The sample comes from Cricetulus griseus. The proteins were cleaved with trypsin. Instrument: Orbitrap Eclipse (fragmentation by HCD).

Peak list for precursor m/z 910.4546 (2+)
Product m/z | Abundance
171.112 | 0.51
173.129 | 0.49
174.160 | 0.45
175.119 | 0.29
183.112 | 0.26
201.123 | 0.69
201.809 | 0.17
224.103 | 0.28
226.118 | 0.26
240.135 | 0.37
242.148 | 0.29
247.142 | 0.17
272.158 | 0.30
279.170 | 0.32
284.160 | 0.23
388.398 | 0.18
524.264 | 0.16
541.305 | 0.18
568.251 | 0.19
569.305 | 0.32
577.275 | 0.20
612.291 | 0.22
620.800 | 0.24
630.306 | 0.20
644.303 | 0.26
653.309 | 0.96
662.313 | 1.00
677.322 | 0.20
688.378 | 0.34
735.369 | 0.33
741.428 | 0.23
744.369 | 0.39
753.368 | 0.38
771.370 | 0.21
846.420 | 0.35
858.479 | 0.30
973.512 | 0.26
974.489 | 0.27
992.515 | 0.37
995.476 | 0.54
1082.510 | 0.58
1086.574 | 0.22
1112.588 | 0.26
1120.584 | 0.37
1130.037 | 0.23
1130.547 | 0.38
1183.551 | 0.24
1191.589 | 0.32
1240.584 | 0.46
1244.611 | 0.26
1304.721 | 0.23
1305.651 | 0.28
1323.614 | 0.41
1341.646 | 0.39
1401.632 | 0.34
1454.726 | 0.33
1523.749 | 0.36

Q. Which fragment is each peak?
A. 662.313 = b13-H2O++; 1082.510 = b10; 995.476 = b9; 171.112 = b2; 1240.584 = b12; 1323.614 = b13-H2O; 1341.646 = b13; 1523.749 = b15-H2O; 735.369 = b7; 1454.726 = b14; 279.170 = y2; 272.158 = b3; 620.800 = b12++; 612.291 = b12-NH3++; 771.370 = b15++

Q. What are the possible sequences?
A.
* AVTGYKDPYSGTTISLF, near certain, 99%

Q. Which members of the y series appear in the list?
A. y2.

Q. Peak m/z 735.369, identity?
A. The ion observed at m/z 735.369 is b7. It represents the first 7 residues (AVTGYKD), charge 1+.